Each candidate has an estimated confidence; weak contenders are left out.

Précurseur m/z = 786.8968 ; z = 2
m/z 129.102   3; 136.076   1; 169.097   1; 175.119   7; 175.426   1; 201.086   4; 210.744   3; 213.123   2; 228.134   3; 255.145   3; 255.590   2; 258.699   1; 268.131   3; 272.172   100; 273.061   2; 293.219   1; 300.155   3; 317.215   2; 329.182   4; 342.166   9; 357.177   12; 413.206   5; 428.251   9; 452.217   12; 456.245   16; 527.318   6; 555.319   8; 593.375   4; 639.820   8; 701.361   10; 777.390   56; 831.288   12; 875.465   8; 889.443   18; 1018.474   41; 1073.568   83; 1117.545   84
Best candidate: (fo)-KAEVVESTSGGLDPR (tentative); K(fo)AEVVESTSGGLDPR (doubtful)
Measured neutral mass: 1571.779 Da
Assignments for the first candidate:
272.172	y2
1117.545	y11
1018.474	y10
889.443	y9
456.245	b4
357.177	b3
701.361	y7
428.251	a4
555.319	b5
175.119	y1
527.318	a5
329.182	a3
201.086	internal-AE
255.145	y2-17
228.134	b2
129.102	a1
300.155	internal-AEV

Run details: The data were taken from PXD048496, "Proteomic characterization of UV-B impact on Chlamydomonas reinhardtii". The specimen is from Chlamydomonas reinhardtii. The sample was digested using trypsin. The instrument in this experiment was Q Exactive HF.